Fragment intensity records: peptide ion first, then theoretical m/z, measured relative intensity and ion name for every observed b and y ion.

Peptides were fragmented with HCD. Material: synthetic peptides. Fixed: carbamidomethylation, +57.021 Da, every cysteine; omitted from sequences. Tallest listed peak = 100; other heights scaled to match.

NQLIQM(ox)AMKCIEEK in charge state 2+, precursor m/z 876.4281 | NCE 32
147.113,11%[y1] 243.109,100%[b2] 276.155,15%[y2] 356.193,68%[b3]
469.277,11%[b4] 518.282,9%[y4] 678.313,18%[y5] 755.377,7%[y12²⁺]
806.408,14%[y6] 937.448,13%[y7] 1008.485,14%[y8] 1155.521,13%[y9]
1283.579,15%[y10] 1396.663,12%[y11]

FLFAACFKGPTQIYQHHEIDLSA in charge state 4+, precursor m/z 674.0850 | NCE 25
177.087,30%[y2] 261.160,53%[b2] 290.171,2%[y3] 405.198,1%[y4]
408.228,7%[b3] 479.265,1%[b4] 606.786,1%[y10²⁺] 647.325,1%[y6]
710.333,3%[b6] 715.346,38%[y18³⁺] 727.357,3%[y12²⁺] 739.025,7%[y19³⁺]
762.704,15%[y20³⁺] 763.714,6%[b19³⁺] 802.056,25%[b20³⁺] 811.727,100%[y21³⁺]
826.407,1%[y14²⁺] 839.751,8%[b21³⁺] 849.421,12%[y22³⁺] 854.918,6%[y15²⁺]
868.762,3%[b22³⁺] 921.442,1%[y8] 992.500,2%[y17²⁺] 1072.515,16%[y18²⁺]
1108.034,4%[y19²⁺] 1143.552,3%[y20²⁺] 1202.581,4%[b20²⁺]

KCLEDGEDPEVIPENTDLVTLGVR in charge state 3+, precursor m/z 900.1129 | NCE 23
175.119,3%[y1] 274.187,1%[y2] 331.209,6%[y3] 444.293,2%[y4]
522.719,3%[b9²⁺] 531.260,2%[b4] 545.341,9%[y5] 587.240,13%[b10²⁺]
636.774,26%[b11²⁺] 644.409,5%[y6] 646.286,3%[b5] 657.357,100%[y12²⁺]
693.316,8%[b12²⁺] 713.899,13%[y13²⁺] 757.493,4%[y7] 832.351,3%[b7]
872.520,5%[y8] 947.378,13%[b8] 973.568,4%[y9] 1087.611,6%[y10]
1173.473,12%[b10] 1216.653,2%[y11] 1272.541,16%[b11] 1313.706,40%[y12]
1385.625,15%[b12] 1426.790,2%[y13]

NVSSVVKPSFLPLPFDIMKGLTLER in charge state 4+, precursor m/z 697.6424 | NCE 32
175.119,13%[y1] 214.119,49%[b2] 301.151,7%[b3] 304.162,2%[y2]
388.183,1%[b4] 408.751,4%[y7²⁺] 417.246,10%[y3] 473.927,5%[y12³⁺]
487.251,3%[b5] 518.293,5%[y4] 523.287,1%[b10²⁺] 530.813,4%[y9²⁺]
543.973,5%[y14³⁺] 579.830,1%[b11²⁺] 581.667,1%[y15³⁺] 586.320,5%[b6]
588.326,8%[y10²⁺] 631.377,3%[y5] 661.860,3%[y11²⁺] 688.399,26%[y6]
692.052,6%[y18³⁺] 710.387,100%[y12²⁺] 734.750,9%[y19³⁺] 766.929,7%[y13²⁺]
767.773,2%[y20³⁺] 800.796,1%[y21³⁺] 815.455,48%[y14²⁺] 829.806,5%[y22³⁺]
858.817,37%[y23³⁺] 871.997,4%[y15²⁺] 898.499,2%[b9] 945.531,13%[y16²⁺]
947.534,12%[y8] 989.048,3%[y17²⁺] 1037.574,33%[y18²⁺] 1045.568,7%[b10]
1060.618,5%[y9] 1101.621,4%[y19²⁺] 1158.652,4%[b11] 1175.645,4%[y10]
1322.714,2%[y11] 1419.766,15%[y12] 1629.903,6%[y14]

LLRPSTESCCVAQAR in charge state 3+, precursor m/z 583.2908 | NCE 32
175.119,21%[y1] 246.156,12%[y2] 352.679,6%[y6²⁺] 374.215,18%[y3]
383.277,18%[b3] 399.229,9%[b7²⁺] 442.745,16%[b8²⁺] 445.252,100%[y4]
544.320,61%[y5] 668.409,9%[b6] 704.351,77%[y6] 761.348,9%[y13²⁺]
797.452,39%[b7] 864.381,22%[y7] 884.484,21%[b8] 951.414,18%[y8]
1044.514,11%[b9] 1204.545,9%[b10]

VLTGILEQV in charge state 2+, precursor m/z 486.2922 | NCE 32
118.086,100%[y1] 213.160,76%[b2] 246.145,25%[y2] 314.207,21%[b3]
371.229,43%[b4] 484.313,50%[b5] 597.397,28%[b6]

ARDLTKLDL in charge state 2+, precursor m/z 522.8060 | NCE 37
132.102,13%[y1] 228.146,6%[b2] 247.129,32%[y2] 279.156,1%[b5²⁺]
343.172,15%[b3] 360.213,2%[y3] 399.745,44%[b7²⁺] 456.257,14%[b4]
457.259,31%[b8²⁺] 488.308,3%[y4] 557.304,55%[b5] 589.356,1%[y5]
685.399,100%[b6] 702.440,2%[y6] 798.483,9%[b7] 817.467,1%[y7]
913.510,6%[b8]

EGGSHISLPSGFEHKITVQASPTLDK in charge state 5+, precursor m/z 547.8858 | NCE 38
147.113,31%[y1] 187.071,2%[b2] 262.140,57%[y2] 287.166,34%[y5²⁺]
330.682,3%[y6²⁺] 375.224,38%[y3] 439.722,2%[b9²⁺] 468.184,7%[b5]
476.271,35%[y4] 483.238,3%[b10²⁺] 573.324,100%[y5] 590.984,1%[y16³⁺]
626.323,3%[b18³⁺] 652.346,7%[y18³⁺] 660.356,28%[y6] 668.300,6%[b7]
731.393,26%[y7] 781.384,10%[b8] 825.427,2%[b24³⁺] 859.452,8%[y8]
878.437,4%[b9] 929.489,3%[y17²⁺] 958.520,3%[y9] 965.469,2%[b10]
1059.568,5%[y10] 1172.652,4%[y11]

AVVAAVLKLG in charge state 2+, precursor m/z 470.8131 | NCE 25
171.113,100%[b2] 189.123,19%[y2] 270.181,53%[b3] 317.218,24%[y3]
336.226,3%[y7²⁺] 341.218,29%[b4] 376.755,7%[b8²⁺] 385.760,32%[y8²⁺]
412.255,18%[b5] 430.302,28%[y4] 511.324,20%[b6] 529.371,31%[y5]
600.408,80%[y6] 624.408,15%[b7] 671.445,96%[y7] 752.503,7%[b8]
770.513,77%[y8] 865.587,3%[b9]

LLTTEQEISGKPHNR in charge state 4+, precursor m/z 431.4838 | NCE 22
227.175,19%[b2] 262.140,4%[y4²⁺] 265.812,3%[y7³⁺] 289.162,1%[y2]
303.507,8%[y8³⁺] 326.188,2%[y5²⁺] 328.223,4%[b3] 346.521,1%[y9³⁺]
354.699,11%[y6²⁺] 389.207,3%[y10³⁺] 398.215,100%[y7²⁺] 426.221,5%[y3]
429.271,1%[b4] 432.221,2%[y11³⁺] 454.757,60%[y8²⁺] 465.904,7%[y12³⁺]
499.587,38%[y13³⁺] 519.278,32%[y9²⁺] 523.274,34%[y4] 537.281,6%[y14³⁺]
558.313,6%[b5] 583.307,13%[y10²⁺] 647.829,28%[y11²⁺] 686.372,5%[b6]
698.352,12%[y12²⁺] 708.390,2%[y6] 748.876,2%[y13²⁺] 795.422,3%[y7]
815.415,8%[b7] 908.506,1%[y8]

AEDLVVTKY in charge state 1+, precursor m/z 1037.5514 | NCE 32
201.087,9%[b2] 310.176,30%[y2] 316.114,100%[b3] 411.224,31%[y3]
429.198,91%[b4] 510.292,26%[y4] 528.266,78%[b5] 609.361,10%[y5]
627.335,16%[b6] 722.445,4%[y6] 728.383,8%[b7] 837.472,3%[y7]

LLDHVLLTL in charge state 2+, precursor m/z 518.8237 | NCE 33
132.102,88%[y1] 227.175,19%[b2] 233.150,100%[y2] 240.134,3%[b4²⁺]
289.668,3%[b5²⁺] 346.211,5%[b6²⁺] 453.276,6%[b8²⁺] 479.261,26%[b4]
578.330,100%[b5] 691.414,91%[b6] 804.498,41%[b7] 810.472,11%[y7]
905.545,20%[b8] 923.556,10%[y8]

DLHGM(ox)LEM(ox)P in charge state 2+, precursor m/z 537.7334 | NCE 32
116.071,100%[y1] 229.118,10%[b2] 263.106,20%[y2] 285.621,1%[b5²⁺]
342.163,4%[b6²⁺] 366.177,17%[b3] 406.684,15%[b7²⁺] 423.199,8%[b4]
480.202,10%[b8²⁺] 570.234,24%[b5] 683.318,28%[b6] 812.361,45%[b7]
959.396,18%[b8]